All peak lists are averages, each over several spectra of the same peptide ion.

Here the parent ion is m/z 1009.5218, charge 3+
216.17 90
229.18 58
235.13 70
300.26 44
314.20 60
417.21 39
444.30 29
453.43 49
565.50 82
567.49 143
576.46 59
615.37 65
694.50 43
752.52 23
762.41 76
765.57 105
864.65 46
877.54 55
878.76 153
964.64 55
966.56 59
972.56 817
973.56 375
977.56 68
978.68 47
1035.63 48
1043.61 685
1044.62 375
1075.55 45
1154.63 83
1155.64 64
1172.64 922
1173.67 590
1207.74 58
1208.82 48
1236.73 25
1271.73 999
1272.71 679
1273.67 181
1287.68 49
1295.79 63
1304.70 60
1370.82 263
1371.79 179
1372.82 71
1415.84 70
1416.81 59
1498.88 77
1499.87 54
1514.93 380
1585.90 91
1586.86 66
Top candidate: LKPLIDPEGPFSFSQVVEAFSYLETGR
Assignment confidence: 0.90
PTMs: none; Elemental formula: C141H212N32O42
Assignments: y4-H2O at 444.30 | b5 at 565.50 | b16(2+) at 878.76 | y8 at 972.56 | y8 13C at 973.56 | y9 at 1043.61 | y9 13C at 1044.62 | y10-H2O at 1154.63 | y10 at 1172.64 | y10 13C at 1173.67 | b11 at 1207.74 | b11 13C at 1208.82 | y11 at 1271.73 | y11 13C at 1272.71 | y12 at 1370.82 | y12 13C at 1371.79 | y13 at 1498.88 | y13 13C at 1499.87 | y14 at 1585.90 | y14 13C at 1586.86

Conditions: The material is from Zea mays. Fragmentation method: HCD. MS2 resolution: low (0.5 m/z tolerance).